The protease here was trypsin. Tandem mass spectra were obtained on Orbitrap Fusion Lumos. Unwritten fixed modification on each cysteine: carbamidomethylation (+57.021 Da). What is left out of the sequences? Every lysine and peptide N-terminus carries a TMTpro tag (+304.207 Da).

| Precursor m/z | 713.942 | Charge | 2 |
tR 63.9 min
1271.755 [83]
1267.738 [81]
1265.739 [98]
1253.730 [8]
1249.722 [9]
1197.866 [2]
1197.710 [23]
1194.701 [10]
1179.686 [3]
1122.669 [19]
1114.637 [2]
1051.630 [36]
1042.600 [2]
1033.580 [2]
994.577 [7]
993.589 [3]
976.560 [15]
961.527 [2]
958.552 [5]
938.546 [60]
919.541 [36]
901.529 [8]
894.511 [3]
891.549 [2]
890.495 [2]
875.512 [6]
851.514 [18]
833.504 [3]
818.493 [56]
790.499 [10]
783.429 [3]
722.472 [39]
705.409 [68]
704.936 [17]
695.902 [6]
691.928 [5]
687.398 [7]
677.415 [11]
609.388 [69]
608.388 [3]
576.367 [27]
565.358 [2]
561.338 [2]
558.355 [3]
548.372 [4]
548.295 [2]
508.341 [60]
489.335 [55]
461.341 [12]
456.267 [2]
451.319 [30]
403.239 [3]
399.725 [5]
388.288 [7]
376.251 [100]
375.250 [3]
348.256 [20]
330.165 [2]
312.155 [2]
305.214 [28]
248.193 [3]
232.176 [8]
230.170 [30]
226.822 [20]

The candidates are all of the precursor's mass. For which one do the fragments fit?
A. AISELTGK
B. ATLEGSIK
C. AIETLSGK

AISELTGK (A). Match counts for b and y ions: 14 for A, 4 for B and 8 for C.

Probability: 99%
Ion assignments: 305.214 is cleaved tag, 312.155 is int ISE-H2O, 330.165 is int ISE, 348.256 is a1, 376.251 is b1, 451.319 is y1, 461.341 is a2, 489.335 is b2, 508.341 is y2, 548.372 is a3, 558.355 is b3-H2O, 576.367 is b3, 609.388 is y3, 677.415 is a4, 687.398 is b4-H2O, 704.936 is parent-H2O 2+, 705.409 is b4, 722.472 is y4, 790.499 is a5, 818.493 is b5, 833.504 is y5-H2O, 851.514 is y5, 891.549 is a6, 901.529 is b6-H2O, 919.541 is b6, 938.546 is y6, 958.552 is b7-H2O, 976.560 is b7, 1051.630 is y7